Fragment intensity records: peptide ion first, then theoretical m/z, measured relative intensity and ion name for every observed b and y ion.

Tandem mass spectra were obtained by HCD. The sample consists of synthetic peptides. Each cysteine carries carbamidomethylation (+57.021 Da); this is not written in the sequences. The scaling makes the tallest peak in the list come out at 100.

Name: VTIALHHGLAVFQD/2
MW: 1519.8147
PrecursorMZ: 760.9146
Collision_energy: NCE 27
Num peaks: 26
134.045 9 y1
201.123 20 b2
262.103 67 y2
385.245 12 b4
409.172 74 y3
471.780 8 b9++
507.298 78 b10++
508.240 8 y4
556.832 100 b11++
579.277 9 y5
630.367 44 b12++
635.388 8 b6
660.857 11 y12++
694.396 62 b13++
711.380 6 y13++
772.446 13 b7
829.468 12 b8
886.442 7 y8
942.552 32 b9
1013.589 48 b10
1023.501 13 y9
1112.657 99 b11
1136.585 8 y10
1207.622 11 y11
1259.726 50 b12
1320.706 10 y12

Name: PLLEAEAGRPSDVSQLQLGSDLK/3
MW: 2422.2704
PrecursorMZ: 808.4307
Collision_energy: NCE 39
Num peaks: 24
147.113 42 y1
211.144 100 b2
260.197 61 y2
324.228 17 b3
375.224 13 y3
453.271 11 b4
462.256 11 y4
519.277 33 y5
524.308 4 b5
618.815 2 b12++
632.361 21 y6
653.350 2 b6
724.388 1 b7
760.420 5 y7
873.504 6 y8
885.971 2 y17++
950.492 4 y18++
986.011 5 y19++
1050.532 5 y20++
1088.595 4 y10
1107.074 4 y21++
1187.663 5 y11
1236.622 3 b12
1486.775 3 y14

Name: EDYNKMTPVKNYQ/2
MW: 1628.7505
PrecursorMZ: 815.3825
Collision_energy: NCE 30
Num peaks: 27
147.076 45 y1
245.077 26 b2
310.140 49 y2
408.140 16 b3
424.183 15 y3
522.183 15 b4
552.278 62 y4
554.795 5 y9++
603.795 6 b10++
611.816 10 y10++
650.278 11 b5
651.346 3 y5
660.816 24 b11++
693.348 21 y11++
742.348 24 b12++
748.399 100 y6
750.861 7 y12++
781.319 33 b6
849.446 53 y7
882.366 55 b7
980.487 35 y8
1078.487 17 b9
1108.582 16 y9
1206.582 9 b10
1222.625 8 y10
1320.625 9 b11
1483.689 4 b12

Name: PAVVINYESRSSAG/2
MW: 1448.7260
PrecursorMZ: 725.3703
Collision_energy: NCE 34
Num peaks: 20
147.076 1 y2
169.097 100 b2
234.108 1 y3
268.166 100 b3
321.140 1 y4
367.234 36 b4
477.242 2 y5
480.318 4 b5
564.274 18 y6
594.361 1 b6
608.820 1 b11++
693.316 12 y7
757.424 1 b7
856.380 18 y8
970.422 46 y9
1083.506 54 y10
1129.600 1 b10
1182.575 35 y11
1281.643 14 y12
1352.680 8 y13

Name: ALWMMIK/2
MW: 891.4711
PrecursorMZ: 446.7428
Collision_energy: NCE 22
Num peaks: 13
147.113 4 y1
185.128 27 b2
260.197 2 y2
354.682 13 y5++
371.208 3 b3
391.237 4 y3
411.224 7 y6++
502.248 1 b4
522.278 14 y4
633.289 1 b5
708.357 100 y5
746.373 1 b6
821.441 4 y6

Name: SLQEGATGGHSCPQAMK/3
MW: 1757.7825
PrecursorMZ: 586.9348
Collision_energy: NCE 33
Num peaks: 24
147.113 49 y1
201.123 52 b2
278.153 21 y2
329.182 15 b3
349.190 17 y3
458.225 10 b4
479.715 13 y8++
508.226 19 y9++
536.737 35 y10++
574.302 36 y5
587.261 82 y11++
622.779 14 y12++
641.778 6 b13++
651.290 100 y13++
687.331 4 b7
715.811 69 y14++
734.332 14 y6
779.840 24 y15++
821.364 35 y7
958.423 8 y8
1015.445 7 y9
1072.466 18 y10
1173.514 10 y11
1301.573 6 y13

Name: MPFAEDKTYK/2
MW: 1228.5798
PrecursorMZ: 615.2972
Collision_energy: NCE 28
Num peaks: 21
147.113 9 y1
229.101 10 b2
310.176 4 y2
376.169 14 b3
411.224 5 y3
427.716 1 y7++
447.206 5 b4
501.251 16 y8++
539.319 10 y4
542.244 1 b9++
549.777 100 y9++
576.249 2 b5
654.346 7 y5
691.276 4 b6
783.388 13 y6
819.371 2 b7
854.425 28 y7
920.418 3 b8
1001.494 33 y8
1083.482 3 b9
1098.547 22 y9

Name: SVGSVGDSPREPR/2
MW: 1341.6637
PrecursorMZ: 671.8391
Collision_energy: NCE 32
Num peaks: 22
175.119 9 y1
187.108 7 b2
244.129 4 b3
272.172 100 y2
331.161 5 b4
371.204 63 y6++
401.214 2 y3
428.717 2 y7++
430.230 1 b5
457.228 1 y8++
506.762 2 y9++
578.789 7 y11++
602.278 5 b7
628.323 2 y12++
741.400 11 y6
856.427 1 y7
913.449 4 y8
942.464 4 b10
1012.517 1 y9
1071.506 46 b11
1156.571 2 y11
1168.559 2 b12

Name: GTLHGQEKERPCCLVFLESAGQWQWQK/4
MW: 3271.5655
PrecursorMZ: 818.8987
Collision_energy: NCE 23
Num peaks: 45
147.113 36 y1
159.076 4 b2
275.171 20 y2
388.198 6 y5++
409.219 5 b4
452.227 7 y6++
461.251 58 y3
480.738 10 y7++
516.257 9 y8++
556.264 10 b14+++
559.773 14 y9++
589.309 52 y4
624.294 3 y10++
638.310 33 b16+++
676.005 27 b17+++
680.836 6 y11++
697.336 3 b12++
719.019 53 b18+++
723.342 3 b7
748.030 29 b19+++
754.370 7 y12++
771.709 7 b20+++
775.389 68 y5
790.716 17 b21+++
833.402 18 b22+++
833.893 16 b14++
860.446 3 y14++
883.427 86 b15++
895.428 13 b23+++
903.447 19 y6
938.115 22 b24+++
940.462 5 y15++
956.961 87 b16++
960.469 100 y7
1001.145 7 y24+++
1013.503 49 b17++
1031.506 26 y8
1042.827 5 b26+++
1078.025 35 b18++
1118.538 34 y9
1121.541 13 b19++
1157.059 16 b20++
1185.570 11 b21++
1247.580 15 y10
1249.599 23 b22++

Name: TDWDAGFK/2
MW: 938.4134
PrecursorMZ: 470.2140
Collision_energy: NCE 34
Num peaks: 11
147.113 36 y1
217.082 43 b2
294.181 31 y2
351.203 46 y3
362.177 1 y6++
403.161 1 b3
422.240 100 y4
518.188 1 b4
537.267 72 y5
723.346 86 y6
838.373 37 y7